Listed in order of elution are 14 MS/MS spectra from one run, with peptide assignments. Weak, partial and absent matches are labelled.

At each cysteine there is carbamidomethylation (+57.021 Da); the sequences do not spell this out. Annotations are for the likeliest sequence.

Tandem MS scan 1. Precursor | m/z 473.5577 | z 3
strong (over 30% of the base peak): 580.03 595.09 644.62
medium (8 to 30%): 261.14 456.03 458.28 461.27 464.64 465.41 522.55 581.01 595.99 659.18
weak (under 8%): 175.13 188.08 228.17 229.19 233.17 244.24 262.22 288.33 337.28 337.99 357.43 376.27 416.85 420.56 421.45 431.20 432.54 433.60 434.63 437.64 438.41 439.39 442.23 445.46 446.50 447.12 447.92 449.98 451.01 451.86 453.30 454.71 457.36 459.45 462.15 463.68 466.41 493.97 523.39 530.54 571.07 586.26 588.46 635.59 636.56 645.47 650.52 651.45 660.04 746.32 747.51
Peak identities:
mz,ion
233.17,a(2)+
261.14,b(2)+
337.28,y(6)++
458.28,y(4)+
459.45,y(4)+ M+1
493.97,y(9)++
522.55,y(10)++
580.03,y(11)++
586.26,y(5)+
644.62,y(12)++
746.32,b(7)+
747.51,b(7)+ M+1
Putative peptide: MEN(deam)GPSESKPVSR (0.95)
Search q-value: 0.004
Order taken from the database: P5-E7, P10-R13

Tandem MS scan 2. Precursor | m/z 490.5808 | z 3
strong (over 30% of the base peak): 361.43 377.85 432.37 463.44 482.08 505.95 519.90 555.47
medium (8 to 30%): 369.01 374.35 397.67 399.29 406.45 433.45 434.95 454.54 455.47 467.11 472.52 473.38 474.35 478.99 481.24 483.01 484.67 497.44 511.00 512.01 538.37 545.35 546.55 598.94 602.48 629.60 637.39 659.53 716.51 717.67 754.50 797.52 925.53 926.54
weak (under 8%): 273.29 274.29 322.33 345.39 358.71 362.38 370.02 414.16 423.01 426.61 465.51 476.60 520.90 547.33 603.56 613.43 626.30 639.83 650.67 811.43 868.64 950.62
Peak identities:
mz,ion
273.29,y(5)++
361.43,y(3)+
362.38,y(3)+ M+1
369.01,b(7)-H2O++
377.85,b(7)++
406.45,b(8)++
423.01,y(9)++
432.37,y(4)+
433.45,y(4)+ M+1
434.95,b(9)++
454.54,b(10)-H2O++
463.44,b(10)++
484.67,parent-H2O+++
511.00,b(11)-H2O++
519.90,b(11)++
545.35,y(5)+
546.55,b(12)-H2O++ or y(12)-H2O++
555.47,y(12)++ or b(12)++
598.94,b(13)++
602.48,y(6)+
603.56,y(6)+ M+1
626.30,b(6)+
659.53,y(7)+
716.51,y(8)+
717.67,y(8)+ M+1
754.50,b(7)+
811.43,b(8)+
868.64,b(9)+
925.53,b(10)+
Putative peptide: CSLHGAQGGGLASVR (0.99)
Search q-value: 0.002
Order taken from the database: C1-A6, V14-R15

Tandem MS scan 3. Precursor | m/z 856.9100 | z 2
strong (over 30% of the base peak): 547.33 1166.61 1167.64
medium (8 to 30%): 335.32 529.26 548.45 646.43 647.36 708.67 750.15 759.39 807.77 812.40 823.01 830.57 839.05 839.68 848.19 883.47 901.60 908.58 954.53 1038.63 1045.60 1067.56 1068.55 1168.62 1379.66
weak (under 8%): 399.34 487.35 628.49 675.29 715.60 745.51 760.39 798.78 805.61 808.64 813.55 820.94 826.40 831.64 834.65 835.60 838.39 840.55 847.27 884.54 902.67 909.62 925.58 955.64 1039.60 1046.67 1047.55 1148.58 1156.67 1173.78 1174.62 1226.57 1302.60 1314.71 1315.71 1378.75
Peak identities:
mz,ion
335.32,y(3)+
399.34,b(4)+
529.26,y(5)-H2O+ or b(5)-NH3+
547.33,y(5)+
548.45,y(5)+ M+1
628.49,y(6)-H2O+
646.43,y(6)+
675.29,b(6)+
715.60,y(13)++
759.39,y(7)+
760.39,y(7)+ M+1
812.40,b(7)+
830.57,y(8)+
831.64,y(8)+ M+1
848.19,parent-H2O++
883.47,b(8)+
901.60,y(9)+
902.67,y(9)+ M+1
954.53,b(9)+
955.64,b(9)+ M+1
1038.63,y(10)+
1067.56,b(10)+
1068.55,b(10)+ M+1
1148.58,b(11)-H2O+
1166.61,b(11)+
1167.64,y(11)+
1168.62,y(11)+ M+1
1314.71,y(12)+
1315.71,y(12)+ M+1
1378.75,b(13)+
Putative peptide: PGEDFEHAALVPDTSK (0.99)
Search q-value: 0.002
Order taken from the database: P1-E3, P12-D13, T14-K16

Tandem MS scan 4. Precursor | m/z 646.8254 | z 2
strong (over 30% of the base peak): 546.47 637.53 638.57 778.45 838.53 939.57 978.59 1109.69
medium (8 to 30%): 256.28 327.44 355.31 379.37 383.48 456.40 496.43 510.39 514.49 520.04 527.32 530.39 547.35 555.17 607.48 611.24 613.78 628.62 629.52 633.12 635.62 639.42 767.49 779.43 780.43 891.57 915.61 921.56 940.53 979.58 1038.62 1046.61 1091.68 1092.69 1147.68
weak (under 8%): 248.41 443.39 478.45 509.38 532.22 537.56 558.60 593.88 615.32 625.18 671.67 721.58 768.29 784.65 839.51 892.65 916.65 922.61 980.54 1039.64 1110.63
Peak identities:
mz,ion
383.48,b(4)-H2O+
496.43,b(5)-H2O+
514.49,b(5)+
537.56,y(10)-H2O++
546.47,y(10)++
593.88,y(11)-H2O++
607.48,y(5)+
637.53,parent-H2O++
721.58,y(6)+
778.45,y(7)+
779.43,y(7)+ M+1
891.57,y(8)+
892.65,y(8)+ M+1
978.59,y(9)+
979.58,y(9)+ M+1
1091.68,y(10)+
Putative peptide: SLLSLGNDSEEK isolated at M+1 (0.99)
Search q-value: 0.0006
Order taken from the database: S1-L2, D8-K12

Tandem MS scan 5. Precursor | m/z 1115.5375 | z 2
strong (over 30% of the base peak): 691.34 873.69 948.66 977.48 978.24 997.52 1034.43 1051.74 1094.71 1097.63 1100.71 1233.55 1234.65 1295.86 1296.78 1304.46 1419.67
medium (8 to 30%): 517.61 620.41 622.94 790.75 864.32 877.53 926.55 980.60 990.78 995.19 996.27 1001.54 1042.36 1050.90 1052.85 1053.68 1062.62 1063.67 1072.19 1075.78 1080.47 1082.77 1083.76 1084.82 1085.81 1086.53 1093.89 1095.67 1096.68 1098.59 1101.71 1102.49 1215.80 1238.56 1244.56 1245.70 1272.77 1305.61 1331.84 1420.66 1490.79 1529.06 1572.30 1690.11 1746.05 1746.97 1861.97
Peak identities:
mz,ion
620.41,y(6)+
691.34,y(7)+
873.69,y(19)++
877.53,y(9)+
926.55,b(10)+
948.66,y(10)+
980.60,b(11)-NH3+
995.19,y(21)++
997.52,b(11)+
1051.74,y(22)++
1233.55,y(13)+
1234.65,y(13)+ M+1
1304.46,y(14)+
1305.61,y(14)+ M+1
1419.67,y(15)+
1420.66,y(15)+ M+1
1490.79,y(16)+
1746.05,y(19)+
1746.97,y(19)+ M+1
Putative peptide: GALQDGPTADAN(deam)GLASVAASSAER (0.80)

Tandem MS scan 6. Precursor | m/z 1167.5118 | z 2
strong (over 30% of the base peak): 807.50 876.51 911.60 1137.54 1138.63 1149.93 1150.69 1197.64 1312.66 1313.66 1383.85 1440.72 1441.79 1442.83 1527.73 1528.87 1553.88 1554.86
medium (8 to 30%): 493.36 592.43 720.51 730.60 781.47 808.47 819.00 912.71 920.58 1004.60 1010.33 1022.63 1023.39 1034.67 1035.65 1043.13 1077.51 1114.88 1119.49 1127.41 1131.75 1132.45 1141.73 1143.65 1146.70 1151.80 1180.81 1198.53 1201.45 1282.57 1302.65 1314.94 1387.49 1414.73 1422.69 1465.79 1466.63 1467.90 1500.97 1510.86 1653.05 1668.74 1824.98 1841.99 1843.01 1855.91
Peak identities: -
Putative peptide: unassigned

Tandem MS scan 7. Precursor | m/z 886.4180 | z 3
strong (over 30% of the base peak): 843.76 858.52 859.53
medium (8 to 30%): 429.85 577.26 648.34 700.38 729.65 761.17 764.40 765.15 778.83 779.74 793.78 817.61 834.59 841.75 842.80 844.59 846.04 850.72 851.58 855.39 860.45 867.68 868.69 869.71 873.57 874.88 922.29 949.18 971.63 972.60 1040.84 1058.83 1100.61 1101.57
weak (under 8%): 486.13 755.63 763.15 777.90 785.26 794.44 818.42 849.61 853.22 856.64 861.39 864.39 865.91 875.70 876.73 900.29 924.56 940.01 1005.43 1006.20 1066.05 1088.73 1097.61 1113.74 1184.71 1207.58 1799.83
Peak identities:
mz,ion
429.85,y(8)++
577.26,y(5)+
648.34,y(6)+
729.65,b(11)++
761.17,y(7)+
778.83,b(12)++
834.59,b(13)-H2O++
843.76,b(13)++
853.22,y(21)+++
858.52,y(8)+
859.53,y(8)+ M+1
864.39,b(7)-NH3+
900.29,b(14)++
971.63,y(9)+
972.60,y(9)+ M+1
1040.84,b(17)++
1100.61,y(10)+
1184.71,b(19)++
1207.58,b(9)+
Putative peptide: VCLQDQHYYSYVELPLACQGGR isolated at M+1 (0.70) / VCLQDQ(deam)HYYSYVELPLACQGGR (0.10) / VCLQ(deam)DQHYYSYVELPLACQGGR (0.05)
Deamidation and a 13C precursor both add about 1 Da.

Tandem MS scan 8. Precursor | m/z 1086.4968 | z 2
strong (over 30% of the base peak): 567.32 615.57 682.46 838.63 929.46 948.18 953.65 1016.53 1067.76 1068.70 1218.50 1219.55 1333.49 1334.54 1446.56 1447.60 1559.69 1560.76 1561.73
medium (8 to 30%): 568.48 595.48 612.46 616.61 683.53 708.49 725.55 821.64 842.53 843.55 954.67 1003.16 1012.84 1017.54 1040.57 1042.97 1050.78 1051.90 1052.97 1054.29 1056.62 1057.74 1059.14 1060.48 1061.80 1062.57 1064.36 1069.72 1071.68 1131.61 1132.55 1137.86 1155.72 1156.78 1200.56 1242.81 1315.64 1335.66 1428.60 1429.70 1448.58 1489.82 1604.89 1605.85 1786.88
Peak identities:
mz,ion
567.32,y(5)+
568.48,y(5)+ M+1
595.48,b(6)-NH3+
612.46,b(6)+
682.46,y(6)+
683.53,y(6)+ M+1
708.49,b(7)-NH3+
725.55,b(7)+
821.64,b(8)-NH3+
838.63,b(8)+
842.53,y(7)+
843.55,y(7)+ M+1
929.46,y(8)+
953.65,b(9)+
954.67,b(9)+ M+1
1016.53,y(9)+
1017.54,y(9)+ M+1
1040.57,b(10)+
1131.61,y(10)+
1132.55,y(10)+ M+1
1155.72,b(11)+
1156.78,b(11)+ M+1
1200.56,y(11)-H2O+
1218.50,y(11)+
1219.55,y(11)+ M+1
1242.81,b(12)+
1333.49,y(12)+
1334.54,y(12)+ M+1
1428.60,y(13)-H2O+
1446.56,y(13)+
1447.60,y(13)+ M+1
1489.82,b(14)+
1559.69,y(14)+
1560.76,y(14)+ M+1
1604.89,b(15)+
1605.85,b(15)+ M+1
1786.88,y(16)+
Putative peptide: LGVDNILLDSDSSCN(deam)GFSEK isolated at M+1 (0.85)
Order taken from the database: L1-D4, N5-I6, G16-K20

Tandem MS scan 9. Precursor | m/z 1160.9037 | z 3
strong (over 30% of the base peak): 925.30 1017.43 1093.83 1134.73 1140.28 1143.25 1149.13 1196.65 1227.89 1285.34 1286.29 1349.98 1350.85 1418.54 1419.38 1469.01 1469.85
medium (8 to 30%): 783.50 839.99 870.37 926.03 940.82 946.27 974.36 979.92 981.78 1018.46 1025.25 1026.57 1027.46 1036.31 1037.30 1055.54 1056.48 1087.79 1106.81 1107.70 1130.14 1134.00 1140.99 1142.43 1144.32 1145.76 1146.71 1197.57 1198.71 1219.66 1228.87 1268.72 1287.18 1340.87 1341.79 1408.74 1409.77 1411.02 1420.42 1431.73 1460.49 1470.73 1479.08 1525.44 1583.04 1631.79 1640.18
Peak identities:
mz,ion
925.30,y(16)++
981.78,y(17)++
1017.43,y(26)+++
1025.25,y(18)++
1026.57,b(9)+
1027.46,b(9)+ M+1
1106.81,y(19)++
1196.65,y(10)+
1197.57,y(10)+ M+1
1227.89,y(21)++
1268.72,b(11)+
1285.34,y(22)++
1349.98,y(23)++
1408.74,y(12)+
1418.54,y(24)++
1431.73,b(12)+
1469.01,y(25)++
1525.44,y(26)++
1583.04,y(27)++
1631.79,b(14)+
Putative peptide: TTIDLTHEDNQYSIGNLRPDTEYEVSLISR isolated at M+1 (0.55) / TTIDLTHEDNQYSIGN(deam)LRPDTEYEVSLISR (0.15)

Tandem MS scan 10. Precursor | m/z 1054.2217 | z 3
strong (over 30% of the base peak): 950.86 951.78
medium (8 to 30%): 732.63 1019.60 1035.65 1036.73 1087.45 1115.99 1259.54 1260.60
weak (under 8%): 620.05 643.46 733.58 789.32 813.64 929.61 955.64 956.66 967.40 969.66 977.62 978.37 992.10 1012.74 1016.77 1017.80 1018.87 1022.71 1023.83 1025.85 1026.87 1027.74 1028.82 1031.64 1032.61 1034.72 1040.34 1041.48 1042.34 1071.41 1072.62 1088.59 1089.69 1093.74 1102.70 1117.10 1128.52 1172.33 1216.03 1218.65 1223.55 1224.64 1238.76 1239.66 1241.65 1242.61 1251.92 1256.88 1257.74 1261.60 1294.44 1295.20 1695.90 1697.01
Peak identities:
mz,ion
643.46,y(6)+
732.63,y(15)++
929.61,b(10)+
950.86,y(19)++
1041.48,y(10)+
1042.34,y(10)+ M+1
1115.99,y(23)++
1241.65,b(14)-H2O+
1259.54,b(14)+
1260.60,b(14)+ M+1
1695.90,b(18)+
Putative peptide: GQGQVSASTISSGVPPELPGAPTN(deam)LGISNIGPR isolated at M+1 (0.55) / GQGQVSASTISSGVPPELPGAPTNLGISNIGPR isolated at M+2 (0.25) / GQGQVSASTISSGVPPELPGAPTNLGISN(deam)IGPR isolated at M+1 (0.10)
Deamidation and a 13C precursor both add about 1 Da.

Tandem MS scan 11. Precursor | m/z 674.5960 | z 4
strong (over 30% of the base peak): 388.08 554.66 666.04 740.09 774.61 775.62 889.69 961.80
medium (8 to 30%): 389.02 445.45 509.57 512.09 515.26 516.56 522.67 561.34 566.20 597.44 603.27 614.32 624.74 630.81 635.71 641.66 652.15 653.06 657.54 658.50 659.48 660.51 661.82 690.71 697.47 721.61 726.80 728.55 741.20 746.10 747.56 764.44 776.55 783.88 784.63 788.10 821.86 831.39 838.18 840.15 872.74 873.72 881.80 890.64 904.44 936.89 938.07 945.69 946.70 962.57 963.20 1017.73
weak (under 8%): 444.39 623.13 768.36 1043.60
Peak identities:
mz,ion
388.08,y(8)++
690.71,b(12)++
740.09,b(13)++
774.61,y(8)+
775.62,y(8)+ M+1
838.18,y(16)++
840.15,b(15)++
881.80,y(17)++
889.69,y(9)+
890.64,y(9)+ M+1
945.69,y(18)++
961.80,b(17)++
1017.73,y(10)+
Putative peptide: PFAPVFFQSDDKVSLQDPSALATSK (0.90)
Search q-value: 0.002
Order taken from the database: P1-F7, D10-K12, S14-L15, P18-K25

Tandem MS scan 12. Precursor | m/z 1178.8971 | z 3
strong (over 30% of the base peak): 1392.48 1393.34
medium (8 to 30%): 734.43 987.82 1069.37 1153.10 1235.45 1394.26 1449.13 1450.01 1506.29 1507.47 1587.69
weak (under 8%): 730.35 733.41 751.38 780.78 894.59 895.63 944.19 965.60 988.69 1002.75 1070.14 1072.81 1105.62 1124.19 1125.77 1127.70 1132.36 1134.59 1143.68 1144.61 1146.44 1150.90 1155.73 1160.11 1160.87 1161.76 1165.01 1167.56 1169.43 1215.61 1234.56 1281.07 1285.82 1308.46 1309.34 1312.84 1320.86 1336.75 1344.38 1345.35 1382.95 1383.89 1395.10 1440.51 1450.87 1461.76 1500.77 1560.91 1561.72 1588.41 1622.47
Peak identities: -
Putative peptide: unidentified

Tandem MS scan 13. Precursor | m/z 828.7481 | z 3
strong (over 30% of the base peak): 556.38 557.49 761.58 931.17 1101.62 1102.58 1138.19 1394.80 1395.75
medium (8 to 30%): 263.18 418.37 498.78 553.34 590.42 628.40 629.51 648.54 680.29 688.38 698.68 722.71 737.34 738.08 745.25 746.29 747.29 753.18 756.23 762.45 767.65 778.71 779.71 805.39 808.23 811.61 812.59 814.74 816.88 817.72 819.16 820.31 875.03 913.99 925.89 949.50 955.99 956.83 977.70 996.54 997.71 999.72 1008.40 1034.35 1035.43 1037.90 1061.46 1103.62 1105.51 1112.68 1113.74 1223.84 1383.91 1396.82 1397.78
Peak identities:
mz,ion
418.37,y(4)+
498.78,y(9)++
688.38,b(6)+ or b(12)++
745.25,b(13)++
761.58,y(20)+++
778.71,y(14)++
955.99,y(17)++
977.70,b(17)++
996.54,y(9)+
997.71,y(9)+ M+1
1034.35,b(18)++
1037.90,y(18)++
1223.84,y(11)+
Putative peptide: SN(deam)AHYNLQNAFNLAEQHLGLTK (0.30) / SNAHYN(deam)LQNAFNLAEQHLGLTK (0.20) / SNAHYNLQN(deam)AFNLAEQHLGLTK (0.15) / SNAHYNLQNAFN(deam)LAEQHLGLTK (0.10)
The site of the modification is ambiguous.

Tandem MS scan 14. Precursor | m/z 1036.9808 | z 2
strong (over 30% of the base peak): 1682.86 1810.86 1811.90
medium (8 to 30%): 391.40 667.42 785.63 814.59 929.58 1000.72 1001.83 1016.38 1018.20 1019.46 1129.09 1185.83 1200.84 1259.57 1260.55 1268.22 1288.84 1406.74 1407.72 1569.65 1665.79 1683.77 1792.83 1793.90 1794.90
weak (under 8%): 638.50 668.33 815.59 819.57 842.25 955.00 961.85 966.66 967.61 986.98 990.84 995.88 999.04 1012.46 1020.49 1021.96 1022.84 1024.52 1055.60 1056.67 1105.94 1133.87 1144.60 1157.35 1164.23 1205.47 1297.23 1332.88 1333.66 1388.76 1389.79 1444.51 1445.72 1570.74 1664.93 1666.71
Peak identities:
mz,ion
391.40,y(3)+
667.42,y(5)+
814.59,y(6)+
815.59,y(6)+ M+1
929.58,b(9)+
1000.72,y(7)+
1055.60,b(11)-H2O+
1144.60,y(9)+
1259.57,b(12)+
1260.55,b(12)+ M+1
1388.76,b(13)-H2O+
1389.79,b(13)-NH3+
1406.74,b(13)+
1407.72,b(13)+ M+1
1569.65,b(14)+
1570.74,b(14)+ M+1
1664.93,b(15)-H2O+
1665.79,b(15)-NH3+
1666.71,b(15)-NH3+ M+1
1682.86,b(15)+
1683.77,b(15)+ M+1
1792.83,b(16)-H2O+
1793.90,b(16)-NH3+
1794.90,b(16)-NH3+ M+1
1810.86,b(16)+
1811.90,b(16)+ M+1
Putative peptide: VTLDEAGNEGSWFYIQPF (0.90)
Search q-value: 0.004
Order taken from the database: V1-E9, G10-S11, P17-F18

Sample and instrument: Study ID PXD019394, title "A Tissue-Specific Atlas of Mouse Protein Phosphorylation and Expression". The sample under study is from Mus musculus. The digestion used trypsin. These are CID spectra acquired on LTQ Orbitrap. MS2 resolution: low (0.5 m/z tolerance).